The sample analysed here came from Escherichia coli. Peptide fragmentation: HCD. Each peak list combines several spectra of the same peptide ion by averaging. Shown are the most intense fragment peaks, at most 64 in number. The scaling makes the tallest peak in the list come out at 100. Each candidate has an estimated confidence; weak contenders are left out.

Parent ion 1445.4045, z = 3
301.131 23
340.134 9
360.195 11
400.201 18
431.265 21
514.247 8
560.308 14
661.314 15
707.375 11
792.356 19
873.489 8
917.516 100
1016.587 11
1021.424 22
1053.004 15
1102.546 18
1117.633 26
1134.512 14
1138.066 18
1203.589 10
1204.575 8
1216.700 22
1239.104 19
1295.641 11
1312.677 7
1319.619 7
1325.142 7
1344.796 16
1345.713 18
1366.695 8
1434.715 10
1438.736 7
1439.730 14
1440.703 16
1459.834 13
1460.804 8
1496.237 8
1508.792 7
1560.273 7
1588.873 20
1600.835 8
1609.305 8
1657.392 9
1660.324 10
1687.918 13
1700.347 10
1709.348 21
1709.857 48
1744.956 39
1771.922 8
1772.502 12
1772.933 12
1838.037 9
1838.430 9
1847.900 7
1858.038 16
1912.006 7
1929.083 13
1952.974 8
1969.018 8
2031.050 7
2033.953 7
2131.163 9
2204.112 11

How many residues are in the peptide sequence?
40 residues in total.

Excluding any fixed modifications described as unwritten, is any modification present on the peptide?
Negative.

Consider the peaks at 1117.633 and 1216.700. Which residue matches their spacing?
The peaks are 99.067 apart, matching valine (V) with residue mass 99.068.

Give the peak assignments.
b2	301.13
b3	400.20
y4	431.27
b4	514.25
y5	560.31
b5	661.31
y6	707.38
b6	792.36
y8	917.52
y9	1016.59
b9	1021.42
b19^2	1053.00
b20^2	1102.55
y10	1117.63
b10	1134.51
b21^2	1138.07
b22^2	1203.59
y11	1216.70
b23^2	1239.10
b24^2	1295.64
b12	1319.62
y12	1344.80
parent-17^3	1439.73
y13	1459.83
y14	1588.87
b30^2	1609.31
y31^2	1657.39
y15	1687.92
b32-18^2	1700.35
b32^2	1709.35
b32^2+i	1709.86
y16	1744.96
y34^2	1771.92
b17	1847.90
y17	1858.04
y18	1929.08
b18	2033.95
y20	2131.16

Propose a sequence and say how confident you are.
YHVNFMGGDLGKDLTQAWAVAMALGVEDKVTVPLFEGVQK
Confidence: near certain